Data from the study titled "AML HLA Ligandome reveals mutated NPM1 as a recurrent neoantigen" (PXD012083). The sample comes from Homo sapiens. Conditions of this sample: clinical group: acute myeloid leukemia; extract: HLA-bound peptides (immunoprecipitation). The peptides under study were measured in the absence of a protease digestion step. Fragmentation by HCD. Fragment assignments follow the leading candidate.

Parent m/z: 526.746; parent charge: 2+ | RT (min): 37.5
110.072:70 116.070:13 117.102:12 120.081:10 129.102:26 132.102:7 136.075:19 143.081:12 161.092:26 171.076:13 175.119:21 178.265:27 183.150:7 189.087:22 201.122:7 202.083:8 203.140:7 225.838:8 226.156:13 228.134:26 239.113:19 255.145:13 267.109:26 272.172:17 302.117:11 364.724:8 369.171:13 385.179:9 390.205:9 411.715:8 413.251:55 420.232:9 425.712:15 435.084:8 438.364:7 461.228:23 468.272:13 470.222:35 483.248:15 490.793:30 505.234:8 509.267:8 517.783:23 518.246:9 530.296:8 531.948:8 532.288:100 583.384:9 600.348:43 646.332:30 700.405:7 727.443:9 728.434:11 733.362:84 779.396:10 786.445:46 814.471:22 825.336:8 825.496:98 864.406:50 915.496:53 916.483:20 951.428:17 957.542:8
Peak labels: 136.075 imm. Y | 161.092 a2 | 171.076 b2-H2O | 175.119 y1 | 189.087 b2 | 255.145 y2-NH3 | 272.172 y2 | 302.117 b3-H2O | 532.288 y4 | 646.332 y5 | 733.362 y6 | 864.406 y7 | 951.428 y8
Ranked matches:
1. TSMSNPYPR | very high
Calculated mass: 1051.4757 Da; From protein: Fos-related antigen 2 (FOSL2, P15408); Residues: 70-78; Species: Homo sapiens; Measured neutral mass: 1051.477 Da; Residues the ladder does not order: P6-Y7